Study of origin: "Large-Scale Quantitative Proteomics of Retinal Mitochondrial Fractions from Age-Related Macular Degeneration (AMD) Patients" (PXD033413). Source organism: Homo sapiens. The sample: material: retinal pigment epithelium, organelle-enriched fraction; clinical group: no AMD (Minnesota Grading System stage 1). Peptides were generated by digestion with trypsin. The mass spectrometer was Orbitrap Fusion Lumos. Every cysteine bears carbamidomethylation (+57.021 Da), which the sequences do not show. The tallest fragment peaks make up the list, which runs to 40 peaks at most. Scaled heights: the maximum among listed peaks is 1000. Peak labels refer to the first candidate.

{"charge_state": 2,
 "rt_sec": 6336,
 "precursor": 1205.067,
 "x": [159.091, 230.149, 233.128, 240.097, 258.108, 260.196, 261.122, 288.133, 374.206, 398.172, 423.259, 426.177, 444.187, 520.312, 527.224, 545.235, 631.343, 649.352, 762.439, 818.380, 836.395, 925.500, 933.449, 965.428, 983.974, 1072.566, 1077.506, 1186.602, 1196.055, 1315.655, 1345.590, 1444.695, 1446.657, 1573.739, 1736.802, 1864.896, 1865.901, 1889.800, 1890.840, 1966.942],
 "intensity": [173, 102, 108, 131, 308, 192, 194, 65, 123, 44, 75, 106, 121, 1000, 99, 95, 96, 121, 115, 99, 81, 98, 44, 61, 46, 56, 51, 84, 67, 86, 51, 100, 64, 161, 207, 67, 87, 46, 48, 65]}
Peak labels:
* 260.196 = y2
* 423.259 = y3
* 520.312 = y4
* 649.352 = y5
* 762.439 = y6
* 925.500 = y7
* 1072.566 = y8
* 1186.602 = y9
* 1315.655 = y10
* 1444.695 = y11
* 1573.739 = y12
* 1736.802 = y13
* 1864.896 = y14
* 258.108 = b2
* 444.187 = b3
* 545.235 = b4
* 836.395 = b6
* 965.428 = b7
* 631.343 = y5-H2O
* 240.097 = b2-H2O
* 426.177 = b3-H2O
* 527.224 = b4-H2O
* 818.380 = b6-H2O
* 1196.055 = parent-H2O 2+
* 230.149 = internal TK
* 233.128 = internal PY-CO
* 261.122 = internal PY
* 288.133 = internal WT
* 374.206 = internal PYL
* 159.091 = imm(W)
* 1865.901 = y14 isotope
Ranked matches:
1. EQWTKYEEENFYLEPYLK [99%]
Mods: none
Chemical formula: C114H157N23O35
Calculated monoisotopic mass: 2408.1212 Da
Backbone bonds with an ion: 15 of 17
Protein's organism: Homo sapiens
Order not fixed by the main ion series: E1-Q2, L17-K18